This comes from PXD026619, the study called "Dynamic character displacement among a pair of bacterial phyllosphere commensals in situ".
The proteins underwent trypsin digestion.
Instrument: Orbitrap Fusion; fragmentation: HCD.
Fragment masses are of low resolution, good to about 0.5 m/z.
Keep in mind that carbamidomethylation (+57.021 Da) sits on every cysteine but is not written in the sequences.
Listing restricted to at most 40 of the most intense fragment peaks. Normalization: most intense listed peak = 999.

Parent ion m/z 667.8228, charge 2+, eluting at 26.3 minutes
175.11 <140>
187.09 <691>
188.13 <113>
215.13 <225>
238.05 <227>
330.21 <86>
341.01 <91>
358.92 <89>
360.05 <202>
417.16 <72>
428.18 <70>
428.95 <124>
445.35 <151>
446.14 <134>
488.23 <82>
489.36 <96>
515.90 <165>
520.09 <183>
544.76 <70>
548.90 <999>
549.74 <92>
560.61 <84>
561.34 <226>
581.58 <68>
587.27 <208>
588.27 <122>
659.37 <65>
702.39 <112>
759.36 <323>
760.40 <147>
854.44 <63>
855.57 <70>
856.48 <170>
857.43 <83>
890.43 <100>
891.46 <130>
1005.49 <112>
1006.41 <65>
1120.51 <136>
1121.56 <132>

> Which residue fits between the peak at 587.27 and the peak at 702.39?
The interval measures 115.12 and matches aspartate (D), residue mass 115.03.

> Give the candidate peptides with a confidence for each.
TLDDMGDVQGKR
Confidence in the match: 99%
Also possible: -

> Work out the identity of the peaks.
m/z 187.09: a2
m/z 759.36: y7
m/z 215.13: b2
m/z 587.27: y5
m/z 760.40: y7 M+1
m/z 175.11: y1
m/z 1120.51: y10
m/z 702.39: y6
m/z 1005.49: y9
m/z 890.43: y8
m/z 330.21: b3
m/z 488.23: y4
m/z 417.16: a4
m/z 428.18: b4-NH3
m/z 1006.41: y9 M+1